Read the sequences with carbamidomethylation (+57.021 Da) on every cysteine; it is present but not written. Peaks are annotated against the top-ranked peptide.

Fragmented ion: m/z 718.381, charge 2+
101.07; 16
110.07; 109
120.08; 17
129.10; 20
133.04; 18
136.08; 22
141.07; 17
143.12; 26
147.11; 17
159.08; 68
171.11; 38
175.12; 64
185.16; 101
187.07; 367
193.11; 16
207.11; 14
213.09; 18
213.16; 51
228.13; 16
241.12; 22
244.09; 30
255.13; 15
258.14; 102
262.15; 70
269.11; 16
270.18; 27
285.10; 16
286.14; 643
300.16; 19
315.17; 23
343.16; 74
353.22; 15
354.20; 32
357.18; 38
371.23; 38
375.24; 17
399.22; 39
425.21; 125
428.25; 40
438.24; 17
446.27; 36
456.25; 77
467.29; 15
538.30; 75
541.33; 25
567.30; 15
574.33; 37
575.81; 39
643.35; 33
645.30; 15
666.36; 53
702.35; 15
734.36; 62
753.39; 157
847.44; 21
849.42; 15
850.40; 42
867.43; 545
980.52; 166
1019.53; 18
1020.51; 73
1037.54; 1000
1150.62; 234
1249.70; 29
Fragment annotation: y1 = 175.12; y2 = 262.15; y3 = 425.21; y4 = 538.30; y5 = 666.36; y6 = 753.39; y7 = 867.43; y8 = 980.52; y9 = 1037.54; y10 = 1150.62; y10²⁺ = 575.81; y11 = 1249.70; b2 = 187.07; b3 = 286.14; b4 = 399.22; b5 = 456.25; y7-H2O = 849.42; y7-NH3 = 850.40; y9-H2O = 1019.53; y9-NH3 = 1020.51; y10-NH3²⁺ = 567.30; b5-H2O = 438.24; a2 = 159.08; a3 = 258.14; a4 = 371.23; a5 = 428.25; internal IG-CO = 143.12; internal IG = 171.11; internal VI-CO = 185.16; internal VI = 213.16; internal IN = 228.13; internal VIG = 270.18; internal INS = 315.17; imm Q = 101.07; imm Y = 136.08
First choice: GEVIGINSQIYSR
ID confidence: 99%
Close rivals: none found
Theoretical neutral mass: 1434.7467 Da
Share of listed intensity explained: 85%
Cleavages seen: 11 of 12
Protein: Probable periplasmic serine endoprotease DegP-like (H16_A2560, Q0K8M8)
Organism: Cupriavidus necator
Neutral mass: 1434.747 Da
Residues the ladder does not order: G1-E2

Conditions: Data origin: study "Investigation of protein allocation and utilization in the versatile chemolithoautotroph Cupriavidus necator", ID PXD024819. The sample comes from Cupriavidus necator H16. Conditions of this sample: strain: H16 (DSM 428); genome: GCA_000009285.2; material: whole cells; setting: chemostat steady state; medium: minimal medium, ammonium limitation (fructose carbon source); dilution rate: 0.25 per hour. The peptides result from digestion with trypsin. Instrument and fragmentation method: Q Exactive HF, HCD.